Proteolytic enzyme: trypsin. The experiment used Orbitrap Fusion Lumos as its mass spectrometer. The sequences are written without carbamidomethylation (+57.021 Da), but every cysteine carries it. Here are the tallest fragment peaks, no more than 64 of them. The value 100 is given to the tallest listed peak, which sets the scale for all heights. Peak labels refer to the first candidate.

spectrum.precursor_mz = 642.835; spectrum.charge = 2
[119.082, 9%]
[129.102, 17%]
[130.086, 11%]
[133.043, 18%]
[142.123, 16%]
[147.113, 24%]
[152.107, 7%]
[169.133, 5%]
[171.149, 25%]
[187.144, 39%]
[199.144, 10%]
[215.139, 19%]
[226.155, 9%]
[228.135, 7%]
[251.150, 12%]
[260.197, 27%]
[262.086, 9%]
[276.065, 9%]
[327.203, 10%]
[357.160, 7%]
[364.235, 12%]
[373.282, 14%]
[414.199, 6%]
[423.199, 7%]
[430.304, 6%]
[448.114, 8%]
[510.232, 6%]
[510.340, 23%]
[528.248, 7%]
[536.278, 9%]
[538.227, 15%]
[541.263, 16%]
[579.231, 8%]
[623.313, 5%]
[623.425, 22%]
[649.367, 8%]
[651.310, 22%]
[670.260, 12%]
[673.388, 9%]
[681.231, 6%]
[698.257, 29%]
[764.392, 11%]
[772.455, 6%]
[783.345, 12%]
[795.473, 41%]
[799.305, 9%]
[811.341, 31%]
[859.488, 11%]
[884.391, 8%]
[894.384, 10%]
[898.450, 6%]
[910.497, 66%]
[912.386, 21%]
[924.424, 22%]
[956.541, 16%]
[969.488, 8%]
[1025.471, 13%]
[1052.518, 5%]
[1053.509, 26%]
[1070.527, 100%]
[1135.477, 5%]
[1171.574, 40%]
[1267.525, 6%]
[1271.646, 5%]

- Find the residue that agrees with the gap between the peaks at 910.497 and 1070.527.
  Gap of 160.030 observed, consistent with residue mass 160.031 for cysteine (C) with carbamidomethylation.

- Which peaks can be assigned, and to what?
  y1-H2O+ = 129.10, y1-NH3+ = 130.09, imm C(cam) = 133.04, y1+ = 147.11, a2+ = 187.14, b2+ = 215.14, int. LH = 251.15, y2+ = 260.20, int. TC = 262.09, int. CD = 276.07, b3-H2O+ = 357.16, int. LHL = 364.24, y3+ = 373.28, int. GDLH = 423.20, int. CDGD = 448.11, y4+ = 510.34, y5+ = 623.43, y7+ = 795.47, a8+ = 884.39, b8-H2O+ = 894.38, y8+ = 910.50, b8+ = 912.39, b9+ = 1025.47, y9-H2O+ = 1052.52, y9-NH3+ = 1053.51, y9+ = 1070.53, y10+ = 1171.57

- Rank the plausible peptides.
  LTCDGDLHLLK
Chance of being right: 99%
Next best: none found
Probably co-isolated: VVETPKEDAPSVQDAVLK (3+), giving b2+ = 199.14, y4+ = 430.30, y6+ = 673.39, y7+ = 772.46, y8+ = 859.49, b8+ = 898.45, y9+ = 956.54, b9+ = 969.49, y12+ = 1271.65